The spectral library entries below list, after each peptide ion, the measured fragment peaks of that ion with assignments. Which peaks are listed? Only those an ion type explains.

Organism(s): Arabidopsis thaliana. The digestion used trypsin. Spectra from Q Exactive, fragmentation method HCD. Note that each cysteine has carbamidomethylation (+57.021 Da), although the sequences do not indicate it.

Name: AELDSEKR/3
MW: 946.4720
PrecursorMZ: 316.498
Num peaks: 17
173.09 64 a2
175.12 32 y1
201.09 21 b2
201.12 17 internal LD-CO
229.12 16 internal LD
260.15 47 y4²⁺
303.21 42 y2
308.65 4 y5-H2O²⁺
309.15 6 y5-NH3²⁺
365.20 12 y6-H2O²⁺
374.20 50 y6²⁺
429.72 68 y7-H2O²⁺
432.26 14 y3
438.72 9 y7²⁺
519.29 70 y4
616.30 10 y5-H2O
634.32 100 y5
Confidence in the match: 99%